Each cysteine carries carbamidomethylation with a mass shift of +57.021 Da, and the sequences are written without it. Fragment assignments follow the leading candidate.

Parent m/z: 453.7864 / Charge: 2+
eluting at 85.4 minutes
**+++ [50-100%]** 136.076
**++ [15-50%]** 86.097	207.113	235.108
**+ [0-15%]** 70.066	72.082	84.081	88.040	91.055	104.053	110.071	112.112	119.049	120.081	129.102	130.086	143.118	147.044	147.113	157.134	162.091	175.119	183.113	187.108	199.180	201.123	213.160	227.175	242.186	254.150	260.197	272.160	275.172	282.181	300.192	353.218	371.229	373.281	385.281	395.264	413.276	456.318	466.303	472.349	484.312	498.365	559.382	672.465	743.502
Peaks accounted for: 147.113 y1, 260.197 y2, 373.281 y3, 472.349 y4, 559.382 y5, 672.465 y6, 743.502 y7, 235.108 b2, 129.102 y1-H2O, 130.086 y1-NH3, 242.186 y2-H2O, 207.113 a2, 183.113 int(LS-H2O), 187.108 int(SV), 199.180 int(LI-CO), 201.123 int(LS), 213.160 int(VL), 227.175 int(LI), 254.150 int(ALS-H2O), 272.160 int(ALS), 282.181 int(LSV-H2O), 300.192 int(LSV), 371.229 int(ALSV), 413.276 int(LSVL), 72.082 imm V, 84.081 imm K-NH3, 86.097 imm L/I, 136.076 imm Y
Shortlist:
1. YALSVLIK (99%)
Modifications: none
Monoisotopic mass: 905.5586 Da
Precursor error: -0.4 ppm
Cleavages seen: 7 of 7
Taxon: Dicentrarchus labrax
Precursor neutral mass: 905.558 Da
Order not shown by the fragments: none

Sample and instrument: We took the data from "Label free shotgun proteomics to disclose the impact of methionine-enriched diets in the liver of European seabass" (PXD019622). Sample: Dicentrarchus labrax. Experimental condition: material: liver; time: 85 days of feeding. Peptides were produced with trypsin as the protease. Acquired on Q Exactive.